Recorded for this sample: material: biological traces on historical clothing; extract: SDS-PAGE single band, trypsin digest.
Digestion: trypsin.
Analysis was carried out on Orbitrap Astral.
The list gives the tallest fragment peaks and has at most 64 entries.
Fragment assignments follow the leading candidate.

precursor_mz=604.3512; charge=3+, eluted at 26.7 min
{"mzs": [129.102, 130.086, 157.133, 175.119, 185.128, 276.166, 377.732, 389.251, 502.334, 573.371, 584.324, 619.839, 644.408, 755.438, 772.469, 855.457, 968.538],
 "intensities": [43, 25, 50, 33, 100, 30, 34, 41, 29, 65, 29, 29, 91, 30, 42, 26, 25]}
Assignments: 157.133 (a2), 175.119 (y1), 185.128 (b2), 276.166 (y2), 377.732 (y7-18^2), 389.251 (y3), 502.334 (y4), 573.371 (y5), 584.324 (b12^2), 619.839 (b13^2), 644.408 (y6), 755.438 (y7-17), 772.469 (y7), 968.538 (b10)
Leading candidate: LAEALKGVDAAQAALLTR
P(correct): 0.99
Modifications: none; Monoisotopic mass: 1810.0312 Da; Bonds covered: 9 of 17; Order not fixed by the main ion series: L1-A2, E3-A10